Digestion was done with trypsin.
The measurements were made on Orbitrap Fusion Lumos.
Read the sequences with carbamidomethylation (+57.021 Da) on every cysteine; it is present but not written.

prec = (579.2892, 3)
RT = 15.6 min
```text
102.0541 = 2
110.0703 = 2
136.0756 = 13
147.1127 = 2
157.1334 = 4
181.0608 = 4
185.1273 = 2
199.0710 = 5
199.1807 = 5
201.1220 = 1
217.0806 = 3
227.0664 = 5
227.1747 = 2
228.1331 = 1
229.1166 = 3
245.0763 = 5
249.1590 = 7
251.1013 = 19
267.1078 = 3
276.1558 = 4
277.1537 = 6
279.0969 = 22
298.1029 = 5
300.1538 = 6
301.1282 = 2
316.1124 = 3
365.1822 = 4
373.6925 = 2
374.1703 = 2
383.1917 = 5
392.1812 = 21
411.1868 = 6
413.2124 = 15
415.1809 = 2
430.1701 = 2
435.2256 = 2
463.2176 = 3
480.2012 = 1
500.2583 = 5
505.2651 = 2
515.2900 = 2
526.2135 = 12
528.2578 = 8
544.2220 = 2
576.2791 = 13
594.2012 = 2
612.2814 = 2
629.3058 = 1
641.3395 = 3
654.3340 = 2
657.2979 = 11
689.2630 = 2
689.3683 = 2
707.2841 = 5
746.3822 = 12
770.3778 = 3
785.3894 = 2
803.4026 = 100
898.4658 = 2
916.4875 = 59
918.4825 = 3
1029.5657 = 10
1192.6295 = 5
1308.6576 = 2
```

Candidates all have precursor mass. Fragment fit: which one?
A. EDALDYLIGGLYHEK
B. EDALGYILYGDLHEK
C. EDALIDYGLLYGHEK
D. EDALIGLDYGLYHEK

Answer: A, EDALDYLIGGLYHEK. The b and y ions that match come to 17 for A, 7 for B, 10 for C and 10 for D.

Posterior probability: 0.99
Peak assignments: 102.0541: a1; 110.0703: H immonium; 136.0756: Y immonium; 147.1127: y1; 157.1334: internal AL-CO; 185.1273: internal AL; 199.1807: internal LI-CO; 201.1220: internal LD-CO; 217.0806: a2; 227.0664: b2-H2O; 227.1747: internal LI; 228.1331: internal IGG; 229.1166: internal LD; 245.0763: b2; 249.1590: internal YL-CO; 251.1013: internal DY-CO; 267.1078: internal HE; 276.1558: y2; 277.1537: internal YL; 279.0969: internal DY; 298.1029: b3-H2O; 300.1538: internal DAL; 301.1282: internal YH; 316.1124: b3; 365.1822: y6-NH3++; 373.6925: y6++; 392.1812: internal LDY; 411.1868: b4-H2O; 413.2124: y3; 415.1809: internal DALD; 430.1701: internal YHE; 463.2176: internal ALDY; 505.2651: internal LDYL; 515.2900: y9++; 526.2135: b5-H2O; 544.2220: b5; 576.2791: y4; 654.3340: y11++; 689.3683: y5; 707.2841: b6; 746.3822: y6; 785.3894: y7-H2O; 803.4026: y7; 898.4658: y8-H2O; 916.4875: y8; 1029.5657: y9; 1192.6295: y10